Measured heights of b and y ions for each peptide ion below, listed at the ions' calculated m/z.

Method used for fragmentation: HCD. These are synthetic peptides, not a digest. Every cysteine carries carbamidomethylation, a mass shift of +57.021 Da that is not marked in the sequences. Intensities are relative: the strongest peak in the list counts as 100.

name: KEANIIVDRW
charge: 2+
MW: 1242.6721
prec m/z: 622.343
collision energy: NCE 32
#MZ|height|assignment
205.097|3.0|y1
258.145|13.0|b2
329.182|16.0|b3
361.198|42.0|y2
443.225|5.0|b4
476.225|16.0|y3
520.298|12.0|b9^2+
556.309|18.0|b5
575.294|45.0|y4
669.393|8.0|b6
688.378|100.0|y5
768.461|3.0|b7
801.462|35.0|y6
883.488|6.0|b8
915.505|34.0|y7
986.542|90.0|y8
1115.584|62.0|y9

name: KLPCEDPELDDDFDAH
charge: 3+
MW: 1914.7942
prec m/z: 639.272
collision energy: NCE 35
#MZ|height|assignment
156.077|100.0|y1
227.114|31.0|y2
242.186|12.0|b2
342.141|21.0|y3
420.700|3.0|b7^2+
489.209|18.0|y4
499.270|3.0|b4
587.238|3.0|y10^2+
604.236|14.0|y5
628.312|4.0|b5
719.263|23.0|y6
743.339|51.0|b6
834.290|40.0|y7
840.392|2.0|b7
947.374|17.0|y8
969.435|40.0|b8
1076.417|2.0|y9
1173.469|4.0|y10

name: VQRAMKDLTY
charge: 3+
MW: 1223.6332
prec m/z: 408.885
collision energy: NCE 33
#MZ|height|assignment
182.081|100.0|y1
192.621|3.0|b3^2+
228.134|7.0|b2
283.129|25.0|y2
357.708|4.0|b6^2+
384.235|13.0|b3
385.691|1.0|y6^2+
415.221|37.0|b7^2+
455.272|7.0|b4
471.763|13.0|b8^2+
522.287|3.0|b9^2+
563.290|19.0|y9^2+
586.313|25.0|b5
639.335|2.0|y5
714.408|8.0|b6
829.435|17.0|b7
841.412|1.0|y7

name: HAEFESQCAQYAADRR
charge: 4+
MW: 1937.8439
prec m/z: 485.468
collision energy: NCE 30
#MZ|height|assignment
166.114|7.0|y2^2+
175.119|11.0|y1
209.103|22.0|b2
331.220|21.0|y2
338.146|25.0|b3
351.148|2.0|b6^2+
370.842|2.0|y9^3+
376.196|10.0|y6^2+
440.225|18.0|y7^2+
475.744|55.0|y8^2+
555.759|100.0|y9^2+
614.257|30.0|b5
619.788|19.0|y10^2+
663.304|21.0|y11^2+
701.289|7.0|b6
829.348|2.0|b7

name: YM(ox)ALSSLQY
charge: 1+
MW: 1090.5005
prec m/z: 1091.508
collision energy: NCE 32
#MZ|height|assignment
310.140|10.0|y2
311.106|58.0|b2
382.143|100.0|b3
423.224|2.0|y3
495.227|20.0|b4
582.259|8.0|b5
597.288|2.0|y5
669.291|5.0|b6
782.375|2.0|b7

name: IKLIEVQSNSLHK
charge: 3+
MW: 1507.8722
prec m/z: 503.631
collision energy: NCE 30
#MZ|height|assignment
147.113|37.0|y1
242.186|33.0|b2
284.172|32.0|y2
299.202|5.0|b5^2+
299.669|4.0|y5^2+
343.185|7.0|y6^2+
348.736|7.0|b6^2+
355.270|21.0|b3
397.256|7.0|y3
407.214|7.0|y7^2+
412.766|2.0|b7^2+
456.282|3.0|b8^2+
456.749|14.0|y8^2+
468.354|5.0|b4
484.288|23.0|y4
521.270|22.0|y9^2+
577.812|31.0|y10^2+
597.397|32.0|b5
598.331|23.0|y5
634.354|56.0|y11^2+
685.363|100.0|y6
696.465|21.0|b6
698.401|44.0|y12^2+
813.421|36.0|y7
912.490|24.0|y8
1041.532|31.0|y9
1112.631|2.0|b10
1154.616|5.0|y10

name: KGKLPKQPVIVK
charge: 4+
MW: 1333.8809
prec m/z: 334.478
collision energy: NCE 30
#MZ|height|assignment
147.113|100.0|y1
180.136|3.0|y3^2+
186.124|14.0|b2
246.181|71.0|y2
260.841|2.0|b7^3+
262.681|1.0|b5^2+
293.192|2.0|b8^3+
314.219|11.0|b3
326.729|14.0|b6^2+
359.265|67.0|y3
390.758|54.0|b7^2+
427.303|7.0|b4
439.285|15.0|b8^2+
454.800|3.0|y8^2+
458.334|6.0|y4
488.819|4.0|b9^2+
524.355|7.0|b5
555.386|6.0|y5
683.445|1.0|y6
780.509|2.0|b7

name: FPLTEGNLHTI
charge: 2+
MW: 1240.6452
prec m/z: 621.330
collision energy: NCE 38
#MZ|height|assignment
132.102|15.6|y1
233.150|29.9|y2
245.128|100.0|b2
358.213|10.4|b3
370.208|88.3|y3
459.260|13.0|b4
483.293|9.1|y4
505.259|14.3|b9^2+
547.796|7.8|y10^2+
588.303|5.2|b5
597.336|5.2|y5
654.357|31.2|y6
759.367|14.3|b7
783.400|23.4|y7
872.451|11.7|b8
884.447|71.4|y8
997.531|31.2|y9
1094.584|6.5|y10